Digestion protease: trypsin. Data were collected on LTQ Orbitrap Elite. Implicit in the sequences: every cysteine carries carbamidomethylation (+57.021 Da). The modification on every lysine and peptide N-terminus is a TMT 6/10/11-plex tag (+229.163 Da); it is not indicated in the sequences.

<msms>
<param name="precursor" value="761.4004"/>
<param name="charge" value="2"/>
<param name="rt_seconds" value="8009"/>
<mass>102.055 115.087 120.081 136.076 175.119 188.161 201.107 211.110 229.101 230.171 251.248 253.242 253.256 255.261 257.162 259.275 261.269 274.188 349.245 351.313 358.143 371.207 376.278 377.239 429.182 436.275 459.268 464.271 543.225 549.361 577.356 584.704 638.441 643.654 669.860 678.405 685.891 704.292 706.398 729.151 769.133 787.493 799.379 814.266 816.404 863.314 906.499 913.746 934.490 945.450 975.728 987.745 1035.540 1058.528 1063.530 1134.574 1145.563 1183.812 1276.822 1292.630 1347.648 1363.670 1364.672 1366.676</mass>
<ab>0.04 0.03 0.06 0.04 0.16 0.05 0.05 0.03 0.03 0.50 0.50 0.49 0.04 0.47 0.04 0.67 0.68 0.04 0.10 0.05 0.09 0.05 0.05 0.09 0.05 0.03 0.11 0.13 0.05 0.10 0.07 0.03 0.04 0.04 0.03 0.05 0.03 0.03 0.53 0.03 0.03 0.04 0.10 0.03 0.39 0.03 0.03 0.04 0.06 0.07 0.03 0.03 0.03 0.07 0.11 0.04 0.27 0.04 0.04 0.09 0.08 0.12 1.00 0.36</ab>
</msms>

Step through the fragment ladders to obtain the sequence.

The precursor sits at m/z 761.4004 with charge 2+, so the neutral mass is 1520.786 Da.

y ions read from the C-terminal end; the starting point is water plus a proton (19.018):
y1 175.119: +156.101 = R
y2 274.188: +99.069 = V
y4 459.268: +185.080 = a gap, perhaps A + N, or G + Q
y 816.404: +357.136 = a stretch of undetermined residues
y 945.450: +129.046 = E
y 1058.528: +113.078 = L/I
y 1145.563: +87.035 = S
Gap between the last y ion and the whole peptide (MH+): 376.23 = F with the terminal +229.16

b ions in order from the N-terminus, measured from a proton (1.007):
b1 377.239: +376.232 = F with the terminal +229.16
b2 464.271: +87.032 = S
b3 577.356: +113.085 = L/I
b4 706.398: +129.042 = E
b6 934.490: +228.092 = a gap, perhaps D + L/I, or E + V, or M + P, or N + N
b7 1063.530: +129.040 = E
b8 1134.574: +71.044 = A
From the last b ion to the whole peptide (MH+, less water): 369.21 = a stretch of undetermined residues

Joining the ladders at b 1134.574 and y 274.188: 114.04 = N

Combined: FSLE{228.092}EANVR. These steps give only the mass of each gap. Leu and Ile weigh the same, so both are written L.

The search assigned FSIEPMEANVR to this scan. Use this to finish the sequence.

228.092: PM, 228.093 by calculation
The whole peptide comes to 1520.786 Da, against 1520.786 measured.

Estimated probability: 99%
Identified fragments: 706.398: b4; 230.171: intact tag; 816.404: y7; 1145.563: y10; 175.119: y1; 464.271: b2; 459.268: y4; 1063.530: b7; 799.379: y7-NH3; 349.245: a1; 549.361: a3; 377.239: b1; 358.143: EPM internal; 1058.528: y9; 945.450: y8; 577.356: b3; 934.490: b6; 120.081: imm. F; 543.225: PMEAN internal; 678.405: a4; 429.182: PMEA internal; 371.207: y3-NH3; 257.162: y2-NH3; 1134.574: b8; 274.188: y2; 102.055: imm. E; 1035.540: a7; 436.275: a2; 906.499: a6